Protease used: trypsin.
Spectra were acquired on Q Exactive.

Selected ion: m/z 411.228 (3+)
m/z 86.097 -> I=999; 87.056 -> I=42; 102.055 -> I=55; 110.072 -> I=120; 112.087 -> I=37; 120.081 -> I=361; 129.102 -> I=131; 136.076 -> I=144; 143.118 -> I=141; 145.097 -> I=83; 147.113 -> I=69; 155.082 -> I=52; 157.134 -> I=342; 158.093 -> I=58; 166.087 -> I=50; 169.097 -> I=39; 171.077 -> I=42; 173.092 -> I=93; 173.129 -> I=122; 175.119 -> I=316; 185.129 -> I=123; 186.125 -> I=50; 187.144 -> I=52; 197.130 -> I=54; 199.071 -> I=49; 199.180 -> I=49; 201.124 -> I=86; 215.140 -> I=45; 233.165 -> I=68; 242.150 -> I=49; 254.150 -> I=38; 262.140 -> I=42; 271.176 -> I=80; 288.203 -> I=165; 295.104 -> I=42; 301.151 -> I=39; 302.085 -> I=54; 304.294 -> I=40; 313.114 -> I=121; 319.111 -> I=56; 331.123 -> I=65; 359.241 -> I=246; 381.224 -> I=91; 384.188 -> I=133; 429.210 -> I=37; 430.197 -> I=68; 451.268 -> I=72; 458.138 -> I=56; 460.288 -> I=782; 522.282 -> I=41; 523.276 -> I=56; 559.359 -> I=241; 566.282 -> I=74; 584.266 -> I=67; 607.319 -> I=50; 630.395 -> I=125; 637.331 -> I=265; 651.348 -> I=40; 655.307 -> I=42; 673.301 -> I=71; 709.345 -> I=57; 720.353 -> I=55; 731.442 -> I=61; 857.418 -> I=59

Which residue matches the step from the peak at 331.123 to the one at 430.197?
The two peaks differ by 99.074; this matches valine (V), residue mass 99.068.

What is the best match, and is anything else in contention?
- ESNVATAVTALR (0.99)

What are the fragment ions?
mz,ion
175.12,y1
288.20,y2
359.24,y3
460.29,y4
559.36,y5
630.40,y6
731.44,y7
331.12,b3
430.20,b4
158.09,y1-17
271.18,y2-17
199.07,b2-18
313.11,b3-18
584.27,b6-18
655.31,b7-18
102.06,a1
145.10,int AT-28
155.08,int AT-18
157.13,int AL-28
173.09,int AT
173.13,int VT-28
185.13,int AL
201.12,int VT
301.15,int SNV
86.10,imm(L/I)
87.06,imm(N)
112.09,imm(R-17)

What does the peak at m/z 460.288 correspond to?
The peak at m/z 460.288 comes from y4, that is, the last 4 residues (TALR), charge 1+.

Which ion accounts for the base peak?
m/z 86.097 is labelled imm(L/I), which refers to the immonium ion of leucine or isoleucine.

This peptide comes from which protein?
Ribosomal protein RPL10 (TGGT1_288720, A0A125YSQ3), residues 142 to 153.

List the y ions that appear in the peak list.
y1, y2, y3, y4, y5, y6 and y7.